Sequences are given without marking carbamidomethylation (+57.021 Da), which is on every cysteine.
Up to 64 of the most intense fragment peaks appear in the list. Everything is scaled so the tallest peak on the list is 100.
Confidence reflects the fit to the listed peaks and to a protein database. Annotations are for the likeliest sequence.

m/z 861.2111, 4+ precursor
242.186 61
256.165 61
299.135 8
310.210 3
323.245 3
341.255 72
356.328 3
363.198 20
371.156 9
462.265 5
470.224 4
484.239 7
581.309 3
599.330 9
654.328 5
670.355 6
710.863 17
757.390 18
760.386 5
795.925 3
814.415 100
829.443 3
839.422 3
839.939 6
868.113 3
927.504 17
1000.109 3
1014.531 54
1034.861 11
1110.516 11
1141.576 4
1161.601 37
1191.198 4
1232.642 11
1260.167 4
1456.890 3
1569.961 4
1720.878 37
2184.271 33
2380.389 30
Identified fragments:
m/z 363.20: y3
m/z 462.27: y4
m/z 599.33: y5
m/z 670.36: y6
m/z 757.39: y7
m/z 814.42: y8
m/z 927.50: y9
m/z 1014.53: y10
m/z 1161.60: y11
m/z 581.31: y11 2+
m/z 1232.64: y12
m/z 242.19: b2
m/z 341.26: b3
m/z 323.25: b3-H2O
m/z 371.16: int. PSGE
m/z 484.24: int. PSGEI
Peptide call: IKVPSGEITADQIEKIASLSEAFSIGSAHVSTR
Estimated confidence: 0.90
Competing matches: n/a
Matched intensity: 61%
Bond coverage: 12 of 32
From protein: Putative ferredoxin-dependent sulfite reductase (sir, A0A060HMR1)
Position in protein: 78-110
Taxon: Nitrososphaera viennensis

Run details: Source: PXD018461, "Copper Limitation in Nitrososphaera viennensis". Organism(s): Nitrososphaera viennensis EN76. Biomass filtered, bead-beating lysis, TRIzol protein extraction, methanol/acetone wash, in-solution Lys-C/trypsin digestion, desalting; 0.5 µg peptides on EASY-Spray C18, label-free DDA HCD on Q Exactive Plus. Recorded for this sample: strain: EN76; material: cells; treatment: copper limitation (TETA chelator); time: 13 days; extract: TRIzol protein extract. enzyme=trypsin. The data come from Q Exactive Plus. Fragment m/z values are singly charged equivalents where a charge could be assigned, and as recorded otherwise.